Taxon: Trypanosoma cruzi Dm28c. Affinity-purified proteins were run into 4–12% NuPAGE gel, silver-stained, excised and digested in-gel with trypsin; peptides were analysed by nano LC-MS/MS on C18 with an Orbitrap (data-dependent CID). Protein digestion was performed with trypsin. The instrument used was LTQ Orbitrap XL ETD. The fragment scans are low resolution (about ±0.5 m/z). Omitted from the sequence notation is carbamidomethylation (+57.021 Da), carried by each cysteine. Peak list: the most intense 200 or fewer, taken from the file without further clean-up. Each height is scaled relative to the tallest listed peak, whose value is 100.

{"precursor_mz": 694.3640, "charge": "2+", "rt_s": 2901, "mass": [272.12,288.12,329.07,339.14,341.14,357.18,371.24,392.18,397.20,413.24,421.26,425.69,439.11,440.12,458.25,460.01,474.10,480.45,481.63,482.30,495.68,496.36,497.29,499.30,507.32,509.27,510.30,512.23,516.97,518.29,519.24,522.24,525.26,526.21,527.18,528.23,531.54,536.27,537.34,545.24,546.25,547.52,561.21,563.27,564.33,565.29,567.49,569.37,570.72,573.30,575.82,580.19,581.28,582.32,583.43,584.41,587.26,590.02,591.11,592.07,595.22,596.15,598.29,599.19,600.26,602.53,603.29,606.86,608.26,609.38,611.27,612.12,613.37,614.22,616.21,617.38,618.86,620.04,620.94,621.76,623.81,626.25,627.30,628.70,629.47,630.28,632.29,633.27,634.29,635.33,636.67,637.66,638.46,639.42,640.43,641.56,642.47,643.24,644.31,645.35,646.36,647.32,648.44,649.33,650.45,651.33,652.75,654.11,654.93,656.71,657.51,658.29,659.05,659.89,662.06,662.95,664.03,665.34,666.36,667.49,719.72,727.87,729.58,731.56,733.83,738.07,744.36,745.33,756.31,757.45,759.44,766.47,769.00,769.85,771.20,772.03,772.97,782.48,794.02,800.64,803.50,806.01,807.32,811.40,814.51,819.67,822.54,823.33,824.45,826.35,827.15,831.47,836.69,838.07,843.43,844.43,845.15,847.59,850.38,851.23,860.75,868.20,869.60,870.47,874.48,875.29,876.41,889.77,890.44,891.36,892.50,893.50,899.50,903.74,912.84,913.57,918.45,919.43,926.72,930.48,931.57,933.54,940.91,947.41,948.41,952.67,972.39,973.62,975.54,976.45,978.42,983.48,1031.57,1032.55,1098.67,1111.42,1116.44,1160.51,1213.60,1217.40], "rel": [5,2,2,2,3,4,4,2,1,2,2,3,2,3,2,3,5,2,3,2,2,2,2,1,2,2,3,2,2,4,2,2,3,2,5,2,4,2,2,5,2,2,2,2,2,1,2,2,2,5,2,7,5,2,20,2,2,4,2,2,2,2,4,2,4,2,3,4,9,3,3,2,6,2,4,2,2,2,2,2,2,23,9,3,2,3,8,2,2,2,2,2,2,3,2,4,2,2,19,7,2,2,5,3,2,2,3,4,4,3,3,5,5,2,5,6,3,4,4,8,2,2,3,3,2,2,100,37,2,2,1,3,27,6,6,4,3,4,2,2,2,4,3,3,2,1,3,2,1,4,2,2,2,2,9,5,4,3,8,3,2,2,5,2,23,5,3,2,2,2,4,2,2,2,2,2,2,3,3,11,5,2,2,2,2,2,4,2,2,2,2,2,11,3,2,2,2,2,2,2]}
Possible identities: {"VAGETSVPEFVPR": "confident, 99%"}
Modifications: none
Elemental formula: C62H98N16O20
Precursor error: -0.6 ppm
Share of listed intensity explained: 34%
Bond coverage: 8 of 12
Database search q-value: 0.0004
Protein's organism: Trypanosoma cruzi
Observed mass: 1386.713 Da
Stretches of unproven order: V1-E4, P8-E9
Fragment ions: y2 (272.12); b4-H2O (339.14); b4 (357.18); y3 (371.24); b5 (458.25); y4 (518.29); b6-H2O (527.18); b6-H2O+i (528.23); b6 (545.24); b6+i (546.25); b7-H2O (626.25); b7-H2O+i (627.30); y5-NH3 (630.28); b7 (644.31); b7+i (645.35); y6 (744.36); y6+i (745.33); y7 (843.43); y7+i (844.43); y8 (930.48); y8+i (931.57); y9 (1031.57); y9+i (1032.55); b12 (1213.60)